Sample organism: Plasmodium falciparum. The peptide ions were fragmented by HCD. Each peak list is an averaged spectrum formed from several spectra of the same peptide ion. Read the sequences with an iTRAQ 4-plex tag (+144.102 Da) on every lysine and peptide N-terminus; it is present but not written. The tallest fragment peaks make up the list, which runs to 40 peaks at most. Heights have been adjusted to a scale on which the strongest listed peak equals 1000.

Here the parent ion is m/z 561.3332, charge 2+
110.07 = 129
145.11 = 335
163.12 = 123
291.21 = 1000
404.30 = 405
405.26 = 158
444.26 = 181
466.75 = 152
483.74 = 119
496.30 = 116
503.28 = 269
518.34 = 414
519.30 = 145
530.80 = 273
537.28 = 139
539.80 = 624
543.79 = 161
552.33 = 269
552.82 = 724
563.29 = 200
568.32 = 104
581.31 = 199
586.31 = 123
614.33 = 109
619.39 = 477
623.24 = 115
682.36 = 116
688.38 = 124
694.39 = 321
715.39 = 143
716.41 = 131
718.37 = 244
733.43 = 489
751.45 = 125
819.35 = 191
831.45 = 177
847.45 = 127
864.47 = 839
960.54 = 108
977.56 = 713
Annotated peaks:
- y1+, 291.21
- y2+, 404.30
- y3+, 518.34
- y4+, 619.39
- y5+, 733.43
- y6+, 864.47
- b3+, 503.28
- b5+, 718.37
- b6+, 831.45
- y5-NH3+, 716.41
- y6-NH3+, 847.45
- b4-H2O+, 586.31
- parent-H2O++, 552.33
- parent-NH3++, 552.82
- whole tag, 145.11
First choice: LMNTNIK
Chance of being right: 0.99
Other candidates: none close
Elemental formula: C43[13C]6H88N12[15N]2O13S
Protein match: Uncharacterized protein MAL13P1.336 (MAL13P1.336, Q8ID39)
Location: 284-290